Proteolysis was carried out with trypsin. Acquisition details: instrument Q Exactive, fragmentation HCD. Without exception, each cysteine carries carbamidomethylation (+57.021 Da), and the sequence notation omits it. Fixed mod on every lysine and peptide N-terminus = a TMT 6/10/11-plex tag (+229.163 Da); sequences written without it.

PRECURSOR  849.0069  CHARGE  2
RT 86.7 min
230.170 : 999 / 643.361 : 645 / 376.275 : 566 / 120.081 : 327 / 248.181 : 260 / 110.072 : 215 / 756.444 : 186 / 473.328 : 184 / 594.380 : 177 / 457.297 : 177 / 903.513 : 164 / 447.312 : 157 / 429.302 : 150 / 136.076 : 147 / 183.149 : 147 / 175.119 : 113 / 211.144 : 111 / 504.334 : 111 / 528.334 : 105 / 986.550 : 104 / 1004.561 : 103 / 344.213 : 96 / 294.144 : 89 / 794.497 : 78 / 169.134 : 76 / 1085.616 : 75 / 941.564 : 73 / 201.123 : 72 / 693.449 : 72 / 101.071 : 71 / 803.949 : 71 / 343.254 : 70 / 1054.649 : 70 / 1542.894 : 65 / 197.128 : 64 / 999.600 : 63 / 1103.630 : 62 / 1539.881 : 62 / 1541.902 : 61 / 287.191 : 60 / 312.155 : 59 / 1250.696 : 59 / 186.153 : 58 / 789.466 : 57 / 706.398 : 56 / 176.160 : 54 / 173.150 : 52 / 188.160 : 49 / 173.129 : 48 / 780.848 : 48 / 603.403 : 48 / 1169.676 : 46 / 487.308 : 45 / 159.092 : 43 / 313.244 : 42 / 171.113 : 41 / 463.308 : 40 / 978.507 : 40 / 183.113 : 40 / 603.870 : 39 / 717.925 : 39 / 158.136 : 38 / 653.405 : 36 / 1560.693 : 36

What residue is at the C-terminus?
K, that is, lysine.

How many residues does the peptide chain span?
12 amino acid residues.

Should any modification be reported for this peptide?
Nope.

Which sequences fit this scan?
GGLADIFTVFAK
Reliability: 99%

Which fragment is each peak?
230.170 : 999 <intact tag> / 643.361 : 645 <b5> / 376.275 : 566 <y1> / 120.081 : 327 <F immonium> / 248.181 : 260 <none> / 110.072 : 215 <none> / 756.444 : 186 <b6> / 473.328 : 184 <none> / 594.380 : 177 <y3> / 457.297 : 177 <b3> / 903.513 : 164 <b7> / 447.312 : 157 <y2> / 429.302 : 150 <a3> / 136.076 : 147 <none> / 183.149 : 147 <none> / 175.119 : 113 <none> / 211.144 : 111 <none> / 504.334 : 111 <none> / 528.334 : 105 <b4> / 986.550 : 104 <b8-H2O> / 1004.561 : 103 <b8> / 344.213 : 96 <b2> / 294.144 : 89 <none> / 794.497 : 78 <y5> / 169.134 : 76 <none> / 1085.616 : 75 <b9-H2O> / 941.564 : 73 <y6> / 201.123 : 72 <int(TV)> / 693.449 : 72 <y4> / 101.071 : 71 <none> / 803.949 : 71 <none> / 343.254 : 70 <none> / 1054.649 : 70 <y7> / 1542.894 : 65 <none> / 197.128 : 64 <none> / 999.600 : 63 <none> / 1103.630 : 62 <b9> / 1539.881 : 62 <none> / 1541.902 : 61 <none> / 287.191 : 60 <b1> / 312.155 : 59 <none> / 1250.696 : 59 <b10> / 186.153 : 58 <none> / 789.466 : 57 <none> / 706.398 : 56 <none> / 176.160 : 54 <none> / 173.150 : 52 <none> / 188.160 : 49 <none> / 173.129 : 48 <int(TV-CO)> / 780.848 : 48 <none> / 603.403 : 48 <none> / 1169.676 : 46 <y8> / 487.308 : 45 <none> / 159.092 : 43 <none> / 313.244 : 42 <none> / 171.113 : 41 <int(GL)> / 463.308 : 40 <none> / 978.507 : 40 <none> / 183.113 : 40 <int(TV-H2O)> / 603.870 : 39 <none> / 717.925 : 39 <none> / 158.136 : 38 <none> / 653.405 : 36 <none> / 1560.693 : 36 <none>

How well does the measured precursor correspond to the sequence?
The theoretical m/z is 849.0055, which gives an error of +1.6 ppm.

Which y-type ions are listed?
y1, y2, y3, y4, y5, y6, y7 and y8.